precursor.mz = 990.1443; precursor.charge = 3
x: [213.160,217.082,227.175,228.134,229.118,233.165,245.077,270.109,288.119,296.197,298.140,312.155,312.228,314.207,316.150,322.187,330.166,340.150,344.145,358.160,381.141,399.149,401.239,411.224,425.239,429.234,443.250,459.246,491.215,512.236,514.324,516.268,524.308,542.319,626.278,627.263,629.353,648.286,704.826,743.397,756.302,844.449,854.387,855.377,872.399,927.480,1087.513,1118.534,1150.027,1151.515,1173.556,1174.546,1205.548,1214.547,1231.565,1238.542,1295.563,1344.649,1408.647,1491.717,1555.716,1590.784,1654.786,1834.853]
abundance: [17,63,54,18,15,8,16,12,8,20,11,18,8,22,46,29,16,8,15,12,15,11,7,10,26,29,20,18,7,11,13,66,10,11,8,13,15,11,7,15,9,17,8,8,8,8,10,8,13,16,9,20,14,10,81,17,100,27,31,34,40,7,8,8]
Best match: LLSEVQGTEIDEVFIGSC(cam)M(ox)TNIGHFR
Assignment confidence: 0.99
Mass error: +0.1 ppm; Explained intensity: 86%; Observed mass: 2967.411 Da; Order not fixed by the main ion series: G7-E12, C18-M19, F25-R26
Fragment ions: 217.08: int(SE) | 227.18: b2 | 228.13: int(VQ) | 229.12: int(EV) | 245.08: int(DE) | 270.11: int(GTE-18) | 288.12: int(GTE) | 296.20: b3-18 | 298.14: int(SEV-18) | 312.16: int(LSE-18) | 314.21: b3 | 316.15: int(SEV) | 322.19: y2 | 330.17: int(LSE) | 340.15: int(EID-18) | 344.15: int(DEV) | 358.16: int(EID) | 425.24: b4-18 | 429.23: int(LSEV) | 443.25: b4 | 459.25: y3 | 491.22: int(DEVF) | 514.32: a5 | 516.27: y4 | 524.31: b5-18 | 542.32: b5 | 629.35: y5 | 648.29: y11^2+ | 704.83: y12^2+ | 743.40: y6 | 844.45: y7 | 927.48: y8-64 | 1087.51: y9-64 | 1150.03: y20^2+ | 1151.52: y9 | 1174.55: y10-64 | 1205.55: y21-17^2+ | 1231.57: y11-64 | 1238.54: y10 | 1295.56: y11 | 1344.65: y12-64 | 1408.65: y12 | 1491.72: y13-64 | 1555.72: y13 | 1590.78: y14-64 | 1654.79: y14 | 1834.85: y16-64

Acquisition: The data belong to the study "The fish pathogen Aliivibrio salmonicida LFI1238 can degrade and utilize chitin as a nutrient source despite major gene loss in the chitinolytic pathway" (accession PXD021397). The biological material was derived from Aliivibrio salmonicida LFI1238. Sample details: strain: LFI1238; medium: minimal medium with 1% beta-chitin as sole carbon source; time: mid-exponential phase. For digestion, trypsin was used. Spectra were recorded on Q Exactive using HCD fragmentation.